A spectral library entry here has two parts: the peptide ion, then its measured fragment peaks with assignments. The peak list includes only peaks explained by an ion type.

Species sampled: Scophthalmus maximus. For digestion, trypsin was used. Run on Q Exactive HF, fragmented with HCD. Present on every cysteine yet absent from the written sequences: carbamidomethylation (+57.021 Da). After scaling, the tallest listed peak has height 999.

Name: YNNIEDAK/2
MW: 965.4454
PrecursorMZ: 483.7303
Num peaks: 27
129.102 127 y1-H2O
130.086 41 y1-NH3
136.076 999 imm Y
147.113 113 y1
200.139 55 y2-H2O
201.124 67 y2-NH3
218.150 224 y2
228.134 44 NI internal
229.093 32 NN internal
250.120 48 a2
261.087 104 b2-NH3
278.114 158 b2
315.166 15 y3-H2O
333.178 88 y3
342.179 19 NNI internal
375.130 33 b3-NH3
392.155 56 b3
444.205 75 y4-H2O
462.218 149 y4
472.204 56 NIED internal
474.727 17 p-H2O 2+
575.304 102 y5
671.340 14 y6-H2O
672.319 52 y6-NH3
689.347 305 y6
786.362 102 y7-NH3
803.388 249 y7
Probability: 0.99

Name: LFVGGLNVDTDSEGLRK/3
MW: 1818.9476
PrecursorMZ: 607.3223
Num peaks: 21
120.081 840 imm F
129.102 157 y1-H2O
130.086 88 y1-NH3
147.113 188 y1
214.119 111 VGG internal
228.134 104 GGL internal
233.165 999 a2
261.160 605 b2
342.175 112 GGLN internal
617.306 189 y11 2+
689.396 157 y6
702.361 154 y13 2+
721.862 76 y14-H2O 2+
722.365 99 y14-NH3 2+
730.870 719 y14 2+
771.899 98 y15-NH3 2+
804.430 101 y7
905.463 243 y8
1020.498 532 y9
1119.572 179 y10
1233.608 134 y11
Probability: 0.99

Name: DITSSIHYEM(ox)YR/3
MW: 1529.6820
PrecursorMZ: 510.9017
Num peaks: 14
110.071 362 imm H
136.076 183 imm Y
175.119 180 y1
201.123 999 a2
229.119 126 b2
457.696 151 y6 2+
557.755 64 y8 2+
569.274 95 y9-CH4SO 2+
601.273 106 y9 2+
619.795 154 y10-CH4SO 2+
651.794 269 y10 2+
713.328 102 y5-CH4SO
777.319 123 y5
914.382 118 y6
Probability: 0.99

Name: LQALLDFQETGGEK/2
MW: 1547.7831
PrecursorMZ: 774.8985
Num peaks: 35
120.081 124 imm F
129.102 343 y1-H2O
130.087 60 y1-NH3
147.113 102 y1
157.133 74 AL-CO internal
185.129 85 AL internal
199.181 91 LL-CO internal
200.103 61 QA internal
214.155 79 a2
225.123 230 b2-NH3
227.176 62 LL internal
242.150 968 b2
296.160 52 b3-NH3
298.213 61 ALL internal
313.187 923 b3
390.196 106 y4
398.276 123 a4
409.243 54 b4-NH3
413.239 41 ALLD internal
426.272 233 b4
491.247 215 y5
539.359 41 b5
620.286 178 y6
709.349 111 y13-H2O 2+
730.341 62 y7-H2O
731.324 69 y7-NH3
748.346 168 y7
766.390 73 p-NH3 2+
895.419 341 y8
1010.442 884 y9
1123.526 856 y10
1236.609 382 y11
1289.643 47 y12-H2O
1307.648 999 y12
1418.687 52 y13-NH3
Probability: 0.99